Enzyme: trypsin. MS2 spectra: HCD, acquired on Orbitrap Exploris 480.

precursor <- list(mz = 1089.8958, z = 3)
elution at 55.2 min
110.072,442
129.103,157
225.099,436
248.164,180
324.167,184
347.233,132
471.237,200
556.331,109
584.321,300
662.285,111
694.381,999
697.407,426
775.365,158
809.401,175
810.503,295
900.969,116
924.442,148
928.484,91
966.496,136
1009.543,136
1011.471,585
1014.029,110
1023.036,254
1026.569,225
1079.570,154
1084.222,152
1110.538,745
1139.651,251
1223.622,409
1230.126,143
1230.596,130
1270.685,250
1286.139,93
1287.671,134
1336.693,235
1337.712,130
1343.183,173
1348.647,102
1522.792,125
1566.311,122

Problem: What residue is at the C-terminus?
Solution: K, that is, lysine.

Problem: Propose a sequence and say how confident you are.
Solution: HSVFLLLTDIMKEGSEMLIVSDDPSYVTK (very strong)

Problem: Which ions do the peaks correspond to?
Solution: {"248.164": "y2", "347.233": "y3", "694.381": "y6", "809.401": "y7", "924.442": "y8", "1011.471": "y9", "1110.538": "y10", "1223.622": "y11", "1336.693": "y12", "1286.139": "y23²⁺", "225.099": "b2", "324.167": "b3", "471.237": "b4", "584.321": "b5", "697.407": "b6", "810.503": "b7", "1026.569": "b9", "1139.651": "b10", "1270.685": "b11", "900.969": "b16²⁺", "966.496": "b17²⁺", "1023.036": "b18²⁺", "1079.570": "b19²⁺", "1230.126": "b22²⁺", "1287.671": "b23²⁺", "129.103": "y1-H2O", "1014.029": "b18-H2O²⁺", "556.331": "a5", "1084.222": "parent-NH3³⁺", "110.072": "Imm-H"}

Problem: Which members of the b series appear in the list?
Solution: b2, b3, b4, b5, b6, b7, b9, b10, b11, b16, b17, b18, b19, b22 and b23.

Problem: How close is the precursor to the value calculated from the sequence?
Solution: Error in ppm: +6.2 (calculated m/z 1089.8891).